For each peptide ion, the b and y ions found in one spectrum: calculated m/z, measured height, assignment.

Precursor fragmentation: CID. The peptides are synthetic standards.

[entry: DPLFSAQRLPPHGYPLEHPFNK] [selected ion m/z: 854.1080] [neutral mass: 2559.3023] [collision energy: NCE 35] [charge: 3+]
m=253.142 i=0.1 y4++
m=261.156 i=1.9 y2
m=321.672 i=0.1 y5++
m=326.171 i=7.5 b3
m=386.193 i=0.6 y6++
m=408.224 i=4.6 y3
m=458.238 i=6.3 b8++
m=473.239 i=6.9 b4
m=491.261 i=1.9 y8++
m=505.277 i=24.6 y4
m=514.780 i=3.2 b9++
m=560.271 i=3.1 b5
m=563.306 i=4.6 b10++
m=572.793 i=1.5 y9++
m=601.304 i=4.7 y10++
m=611.833 i=4.0 b11++
m=631.309 i=2.1 b6
m=642.336 i=10.8 y5
m=669.833 i=13.3 y11++
m=680.362 i=16.3 b12++
m=708.873 i=20.4 b13++
m=759.367 i=11.5 b7
m=766.886 i=87.8 y13++
m=771.378 i=3.9 y6
m=790.404 i=45.7 b14++
m=823.428 i=10.7 y14++
m=838.931 i=5.2 b15++
m=884.462 i=2.3 y7
m=895.473 i=4.7 b16++
m=901.478 i=11.6 y15++
m=915.468 i=13.4 b8
m=959.994 i=26.9 b17++
m=965.508 i=9.1 y16++
m=981.515 i=45.6 y8
m=1001.026 i=14.5 y17++
m=1028.524 i=100.0 b18++
m=1028.552 i=100.0 b9
m=1044.542 i=71.4 y18++
m=1077.050 i=1.2 b19++
m=1118.077 i=59.4 y19++
m=1125.605 i=2.7 b10
m=1144.579 i=7.6 y9
m=1150.584 i=13.2 b20++
m=1174.619 i=10.0 y20++
m=1201.600 i=19.8 y10
m=1207.606 i=5.6 b21++
m=1222.658 i=0.8 b11
m=1338.659 i=4.1 y11
m=1359.717 i=2.5 b12
m=1416.738 i=0.3 b13
m=1435.712 i=5.0 y12
m=1532.765 i=2.1 y13
m=1579.802 i=1.4 b14
m=1645.849 i=0.4 y14
m=1918.981 i=0.1 b17

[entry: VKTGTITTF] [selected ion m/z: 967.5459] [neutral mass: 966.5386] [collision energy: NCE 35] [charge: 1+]
m=329.218 i=2.5 b3
m=368.182 i=4.0 y3
m=386.240 i=0.9 b4
m=481.266 i=6.0 y4
m=487.287 i=6.8 b5
m=582.313 i=51.5 y5
m=600.372 i=74.2 b6
m=639.335 i=6.1 y6
m=701.419 i=59.2 b7
m=740.383 i=32.1 y7
m=802.467 i=100.0 b8
m=868.477 i=8.6 y8

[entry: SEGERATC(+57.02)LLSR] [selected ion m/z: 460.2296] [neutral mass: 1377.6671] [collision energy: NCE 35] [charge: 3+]
m=175.119 i=0.4 y1
m=188.121 i=0.1 y3++
m=217.082 i=11.9 b2
m=244.663 i=0.4 y4++
m=262.151 i=2.5 y2
m=274.103 i=0.5 b3
m=280.127 i=0.2 b5++
m=324.679 i=1.3 y5++
m=366.170 i=1.5 b7++
m=375.202 i=7.1 y6++
m=375.235 i=7.1 y3
m=403.146 i=0.7 b4
m=446.185 i=3.4 b8++
m=488.319 i=7.3 y4
m=488.771 i=7.3 y8++
m=502.727 i=2.9 b9++
m=553.293 i=2.8 y9++
m=559.247 i=1.8 b5
m=559.269 i=1.8 b10++
m=581.803 i=100.0 y10++
m=630.284 i=0.5 b6
m=646.325 i=2.5 y11++
m=648.350 i=2.5 y5
m=731.332 i=0.8 b7
m=749.397 i=0.3 y6
m=820.435 i=0.2 y7
m=891.362 i=0.5 b8
m=1004.447 i=0.1 b9

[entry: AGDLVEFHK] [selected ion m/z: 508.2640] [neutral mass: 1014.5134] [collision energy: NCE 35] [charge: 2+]
m=147.113 i=1.6 y1
m=244.093 i=38.0 b3
m=280.645 i=0.4 y4++
m=284.172 i=6.0 y2
m=330.179 i=6.1 y5++
m=357.177 i=23.2 b4
m=386.721 i=20.9 y6++
m=431.240 i=34.1 y3
m=435.211 i=4.2 b8++
m=444.235 i=35.5 y7++
m=456.245 i=28.8 b5
m=472.745 i=26.7 y8++
m=560.283 i=61.0 y4
m=585.288 i=7.9 b6
m=659.351 i=100.0 y5
m=732.356 i=2.9 b7
m=772.435 i=16.4 y6
m=869.415 i=21.8 b8
m=887.462 i=7.9 y7
m=944.484 i=0.9 y8

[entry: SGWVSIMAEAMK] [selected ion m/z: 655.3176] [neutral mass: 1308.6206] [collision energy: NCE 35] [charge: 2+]
m=278.153 i=3.9 y2
m=331.140 i=40.3 b3
m=349.190 i=8.4 y3
m=397.201 i=2.4 y7++
m=430.208 i=31.1 b4
m=478.233 i=28.1 y4
m=490.251 i=4.2 y9++
m=517.241 i=21.5 b5
m=549.270 i=62.6 y5
m=583.291 i=19.6 y10++
m=630.325 i=14.6 b6
m=680.311 i=45.9 y6
m=761.365 i=11.4 b7
m=793.395 i=30.6 y7
m=832.402 i=23.8 b8
m=880.427 i=100.0 y8
m=961.445 i=10.2 b9
m=979.495 i=61.5 y9
m=1032.482 i=8.8 b10
m=1163.522 i=14.0 b11
m=1165.574 i=2.0 y10
m=1222.596 i=0.3 y11

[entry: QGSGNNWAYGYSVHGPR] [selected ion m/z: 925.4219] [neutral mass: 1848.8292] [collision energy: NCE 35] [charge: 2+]
m=272.172 i=1.1 y2
m=273.119 i=0.3 b3
m=329.193 i=25.1 y3
m=330.141 i=2.2 b4
m=436.722 i=0.4 y8++
m=444.184 i=0.9 b5
m=466.252 i=30.6 y4
m=518.254 i=1.0 y9++
m=558.227 i=1.3 b6
m=565.320 i=12.7 y5
m=646.812 i=1.8 y11++
m=652.353 i=49.7 y6
m=703.834 i=4.0 y12++
m=744.306 i=3.7 b7
m=760.855 i=5.9 y13++
m=761.329 i=5.1 b14++
m=789.366 i=8.3 y14++
m=815.343 i=19.4 b8
m=815.416 i=19.4 y7
m=832.882 i=16.3 y15++
m=861.393 i=16.5 y16++
m=872.437 i=100.0 y8
m=978.406 i=5.7 b9
m=1035.428 i=74.5 b10
m=1035.501 i=74.5 y9
m=1106.538 i=60.5 y10
m=1198.491 i=5.1 b11
m=1285.523 i=1.3 b12
m=1292.617 i=19.4 y11
m=1384.592 i=2.7 b13
m=1406.660 i=5.8 y12
m=1520.703 i=0.6 y13
m=1521.651 i=9.0 b14
m=1577.724 i=0.7 y14
m=1578.672 i=2.8 b15
m=1664.756 i=0.6 y15
m=1675.725 i=1.1 b16
m=1721.778 i=0.1 y16

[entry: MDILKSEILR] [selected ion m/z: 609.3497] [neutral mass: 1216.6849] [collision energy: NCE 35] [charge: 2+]
m=175.119 i=2.8 y1
m=247.075 i=19.8 b2
m=288.203 i=3.8 y2
m=301.173 i=0.2 b5++
m=309.184 i=0.1 y5++
m=344.689 i=0.2 b6++
m=360.159 i=60.3 b3
m=373.232 i=11.1 y6++
m=401.287 i=15.9 y3
m=409.210 i=0.1 b7++
m=429.774 i=7.2 y7++
m=473.243 i=11.3 b4
m=486.316 i=79.1 y8++
m=522.294 i=0.4 b9++
m=530.330 i=15.0 y4
m=543.830 i=22.0 y9++
m=601.338 i=3.2 b5
m=617.362 i=98.5 y5
m=688.370 i=5.6 b6
m=745.457 i=100.0 y6
m=817.412 i=4.8 b7
m=858.541 i=50.7 y7
m=930.496 i=4.6 b8
m=971.625 i=6.8 y8
m=1043.581 i=5.7 b9
m=1086.652 i=5.5 y9

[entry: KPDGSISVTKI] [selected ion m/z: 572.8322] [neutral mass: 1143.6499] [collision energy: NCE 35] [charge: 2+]
m=226.155 i=15.2 b2
m=243.121 i=3.9 b5++
m=260.197 i=17.2 y2
m=274.176 i=0.2 y5++
m=341.182 i=13.9 b3
m=343.179 i=1.7 b7++
m=361.245 i=12.2 y3
m=392.714 i=0.1 b8++
m=398.203 i=3.1 b4
m=443.237 i=7.0 b9++
m=460.258 i=13.0 y9++
m=460.313 i=13.0 y4
m=485.235 i=7.6 b5
m=507.285 i=39.9 b10++
m=508.785 i=22.4 y10++
m=547.345 i=7.8 y5
m=598.320 i=10.2 b6
m=660.429 i=3.2 y6
m=685.352 i=5.8 b7
m=747.461 i=1.5 y7
m=784.420 i=54.0 b8
m=804.483 i=26.1 y8
m=885.468 i=100.0 b9
m=919.509 i=26.3 y9
m=1013.563 i=10.0 b10
m=1016.562 i=32.5 y10

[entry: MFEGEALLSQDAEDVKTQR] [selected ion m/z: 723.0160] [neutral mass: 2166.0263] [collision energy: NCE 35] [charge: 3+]
m=266.664 i=0.2 y4++
m=279.116 i=5.8 b2
m=303.178 i=0.4 y2
m=316.198 i=1.0 y5++
m=373.711 i=0.8 y6++
m=404.225 i=1.6 y3
m=408.159 i=5.2 b3
m=438.233 i=0.8 y7++
m=465.180 i=1.1 b4
m=473.751 i=2.4 y8++
m=531.265 i=2.3 y9++
m=532.320 i=2.9 y4
m=594.223 i=4.0 b5
m=595.294 i=7.8 y10++
m=631.389 i=3.6 y5
m=638.810 i=36.9 y11++
m=665.260 i=4.1 b6
m=695.352 i=24.9 y12++
m=746.416 i=0.8 y6
m=751.894 i=24.4 y13++
m=778.344 i=6.7 b7
m=787.413 i=35.1 y14++
m=851.934 i=9.0 y15++
m=875.458 i=0.6 y7
m=880.445 i=54.9 y16++
m=891.428 i=8.1 b8
m=932.935 i=0.7 b17++
m=944.966 i=100.0 y17++
m=946.495 i=6.6 y8
m=978.460 i=2.0 b9
m=1061.522 i=0.3 y9
m=1106.519 i=0.4 b10
m=1189.581 i=0.1 y10
m=1221.546 i=0.2 b11
m=1276.613 i=0.4 y11
m=1292.583 i=0.2 b12
m=1389.697 i=0.2 y12
m=1421.625 i=0.1 b13
m=1536.652 i=0.1 b14

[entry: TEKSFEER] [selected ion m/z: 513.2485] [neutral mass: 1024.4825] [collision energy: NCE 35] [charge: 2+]
m=175.119 i=28.6 y1
m=231.098 i=2.4 b2
m=290.640 i=0.9 y4++
m=297.150 i=9.8 b5++
m=304.162 i=56.0 y2
m=334.156 i=3.5 y5++
m=359.193 i=24.7 b3
m=398.203 i=73.1 y6++
m=426.193 i=9.7 b7++
m=433.204 i=24.0 y3
m=446.225 i=32.1 b4
m=580.273 i=31.6 y4
m=593.293 i=5.7 b5
m=667.305 i=100.0 y5
m=722.336 i=32.1 b6
m=795.400 i=44.0 y6
m=851.378 i=30.4 b7
m=924.442 i=4.4 y7

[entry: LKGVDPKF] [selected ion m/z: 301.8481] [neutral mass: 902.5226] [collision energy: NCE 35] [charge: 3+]
m=150.108 i=0.1 b3++
m=166.086 i=4.8 y1
m=196.121 i=20.1 y3++
m=199.642 i=0.8 b4++
m=242.186 i=2.6 b2
m=253.634 i=15.4 y4++
m=257.155 i=100.0 b5++
m=294.181 i=2.2 y2
m=305.682 i=0.1 b6++
m=331.679 i=1.2 y6++
m=369.729 i=4.3 b7++
m=391.234 i=77.5 y3
m=395.727 i=40.1 y7++
m=398.276 i=6.5 b4
m=506.261 i=5.0 y4
m=513.303 i=8.6 b5
m=610.356 i=0.1 b6
m=662.351 i=0.1 y6

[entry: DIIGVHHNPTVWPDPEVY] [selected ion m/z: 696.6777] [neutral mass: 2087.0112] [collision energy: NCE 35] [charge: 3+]
m=229.118 i=0.2 b2
m=281.150 i=3.8 y2
m=318.179 i=0.1 b6++
m=342.202 i=0.3 b3
m=399.224 i=0.7 b4
m=410.192 i=0.1 y3
m=492.257 i=0.2 b9++
m=498.292 i=0.3 b5
m=507.245 i=2.3 y4
m=542.780 i=1.3 b10++
m=592.315 i=5.9 b11++
m=622.272 i=0.4 y5
m=635.351 i=0.5 b6
m=685.354 i=3.7 b12++
m=719.325 i=3.0 y6
m=727.341 i=0.2 y12++
m=733.881 i=0.5 b13++
m=772.410 i=0.3 b7
m=791.394 i=17.7 b14++
m=795.870 i=0.2 y13++
m=839.920 i=0.8 b15++
m=845.405 i=0.2 y14++
m=886.453 i=0.3 b8
m=904.442 i=72.5 b16++
m=905.404 i=25.4 y7
m=930.457 i=1.4 y16++
m=953.976 i=100.0 b17++
m=983.506 i=0.2 b9
m=1004.472 i=0.1 y8
m=1084.553 i=1.3 b10
m=1105.520 i=0.1 y9
m=1183.622 i=0.8 b11
m=1202.573 i=0.1 y10
m=1369.701 i=0.1 b12
m=1453.675 i=0.1 y12
m=1581.781 i=0.1 b14
m=1590.734 i=0.1 y13

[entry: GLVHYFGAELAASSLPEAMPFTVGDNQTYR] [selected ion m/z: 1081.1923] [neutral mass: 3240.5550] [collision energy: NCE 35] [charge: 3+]
m=338.182 i=0.7 y2
m=341.169 i=2.0 y5++
m=359.190 i=0.1 b6++
m=398.683 i=0.1 y6++
m=407.240 i=0.5 b4
m=423.219 i=0.4 b8++
m=427.194 i=0.4 y7++
m=439.230 i=1.7 y3
m=527.252 i=0.6 y9++
m=544.282 i=3.2 b10++
m=567.289 i=1.8 y4
m=570.303 i=2.2 b5
m=579.801 i=4.2 b11++
m=600.786 i=1.1 y10++
m=615.319 i=9.1 b12++
m=649.312 i=30.9 y11++
m=681.331 i=6.9 y5
m=702.351 i=2.4 b14++
m=714.832 i=6.5 y12++
m=717.372 i=2.5 b6
m=750.351 i=17.2 y13++
m=758.893 i=5.7 b15++
m=774.393 i=3.5 b7
m=796.358 i=4.7 y6
m=807.420 i=2.3 b16++
m=814.872 i=0.6 y14++
m=845.430 i=2.4 b8
m=853.380 i=49.9 y7
m=871.941 i=4.2 b17++
m=919.941 i=5.7 y16++
m=952.448 i=9.6 y8
m=974.473 i=17.8 b9
m=1006.973 i=4.4 y18++
m=1021.506 i=2.1 b20++
m=1053.496 i=12.3 y9
m=1087.557 i=4.1 b10
m=1095.040 i=0.5 b21++
m=1158.594 i=5.8 b11
m=1199.073 i=0.5 y22++
m=1200.564 i=3.6 y10
m=1229.631 i=5.7 b12
m=1234.592 i=0.1 y23++
m=1263.102 i=0.1 y24++
m=1281.123 i=5.2 b25++
m=1297.617 i=100.0 y11
m=1316.663 i=4.7 b13
m=1336.637 i=0.2 y25++
m=1338.144 i=1.3 b26++
m=1403.695 i=9.7 b14
m=1418.168 i=1.4 y26++
m=1428.658 i=17.8 y12
m=1486.698 i=0.4 y27++
m=1499.695 i=16.9 y13
m=1516.779 i=13.3 b15
m=1536.232 i=0.1 y28++
m=1592.774 i=0.1 y29++
m=1613.832 i=0.9 b16
m=1628.737 i=0.8 y14
m=1725.790 i=37.7 y15
m=1742.875 i=1.2 b17
m=1813.912 i=1.8 b18
m=1838.874 i=0.9 y16
m=1925.906 i=0.2 y17
m=1944.952 i=7.2 b19